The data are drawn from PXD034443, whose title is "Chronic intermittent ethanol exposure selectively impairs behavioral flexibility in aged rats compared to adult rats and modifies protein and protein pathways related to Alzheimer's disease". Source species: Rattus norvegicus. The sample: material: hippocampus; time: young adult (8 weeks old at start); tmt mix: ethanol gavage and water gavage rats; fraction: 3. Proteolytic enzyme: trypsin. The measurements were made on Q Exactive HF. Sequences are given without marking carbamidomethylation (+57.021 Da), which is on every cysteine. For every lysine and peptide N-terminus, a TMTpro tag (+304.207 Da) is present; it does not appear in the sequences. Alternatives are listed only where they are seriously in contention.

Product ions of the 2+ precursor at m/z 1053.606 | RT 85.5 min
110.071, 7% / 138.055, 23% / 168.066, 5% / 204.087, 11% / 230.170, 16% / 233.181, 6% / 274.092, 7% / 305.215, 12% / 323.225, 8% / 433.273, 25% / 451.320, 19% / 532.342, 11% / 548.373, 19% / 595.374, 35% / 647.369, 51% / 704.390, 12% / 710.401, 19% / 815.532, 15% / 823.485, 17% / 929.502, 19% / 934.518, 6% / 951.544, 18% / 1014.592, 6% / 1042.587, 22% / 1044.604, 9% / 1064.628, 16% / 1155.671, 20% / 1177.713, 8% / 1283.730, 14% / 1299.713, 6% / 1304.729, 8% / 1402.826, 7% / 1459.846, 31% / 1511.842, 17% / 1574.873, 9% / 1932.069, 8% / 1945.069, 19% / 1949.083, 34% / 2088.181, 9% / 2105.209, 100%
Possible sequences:
  QVDGPQLLQLDGSK | 99%
PTMs: only the fixed ones
Calculated monoisotopic mass: 2105.1978 Da
Share of listed intensity explained: 57%
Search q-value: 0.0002
Source protein: Sterile alpha motif domain-containing protein 14 (Samd14, Q5BJU3)
Precursor neutral mass: 2105.197 Da
Order not shown by the fragments: P5-Q6, G12-S13
Ion assignments: {"451.320": "y1", "595.374": "y3", "710.401": "y4", "823.485": "y5", "951.544": "y6", "1064.628": "y7", "1177.713": "y8", "1402.826": "y10", "1459.846": "y11", "1574.873": "y12", "433.273": "b1", "532.342": "b2", "647.369": "b3", "704.390": "b4", "929.502": "b6", "1042.587": "b7", "1155.671": "b8", "1283.730": "b9", "1511.842": "b11", "934.518": "y6-NH3", "1014.592": "a7", "1044.604": "p-H2O(2+)", "305.215": "tag ion"}